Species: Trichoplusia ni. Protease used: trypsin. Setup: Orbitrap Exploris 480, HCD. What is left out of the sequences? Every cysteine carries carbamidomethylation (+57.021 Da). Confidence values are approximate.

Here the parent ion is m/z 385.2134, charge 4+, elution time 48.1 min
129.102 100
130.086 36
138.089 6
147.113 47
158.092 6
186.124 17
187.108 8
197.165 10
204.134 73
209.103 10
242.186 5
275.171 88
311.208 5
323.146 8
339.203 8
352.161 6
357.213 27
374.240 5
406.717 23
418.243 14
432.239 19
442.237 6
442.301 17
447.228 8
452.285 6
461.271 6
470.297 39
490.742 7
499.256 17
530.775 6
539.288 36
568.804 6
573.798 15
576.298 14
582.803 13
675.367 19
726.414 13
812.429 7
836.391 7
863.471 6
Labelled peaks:
| m/z | ion |
|---|---|
| 147.113 | y1 |
| 204.134 | y2 |
| 275.171 | y3 |
| 138.089 | y3^2+ |
| 374.240 | y4 |
| 461.271 | y5 |
| 576.298 | y6 |
| 675.367 | y7 |
| 812.429 | y8 |
| 406.717 | y8^2+ |
| 442.237 | y9^2+ |
| 499.256 | y10^2+ |
| 242.186 | b2 |
| 357.213 | b3 |
| 470.297 | b4 |
| 726.414 | b7 |
| 863.471 | b8 |
| 432.239 | b8^2+ |
| 539.288 | b10^2+ |
| 582.803 | b11^2+ |
| 129.102 | y1-18 |
| 130.086 | y1-17 |
| 186.124 | y2-18 |
| 187.108 | y2-17 |
| 490.742 | y10-17^2+ |
| 339.203 | b3-18 |
| 452.285 | b4-18 |
| 530.775 | b10-17^2+ |
| 573.798 | b11-18^2+ |
| 442.301 | a4 |
| 209.103 | int. AH |
| 323.146 | int. NAH |
| 352.161 | int. HVD |
First choice: KLDLANAHVDSVAGK
Match confidence: 0.99
Modified residues: none | Precursor mass error: -1.0 ppm | Share of listed intensity explained: 93% | Bonds covered: 13 of 14 | Residues the ladder does not order: K1-L2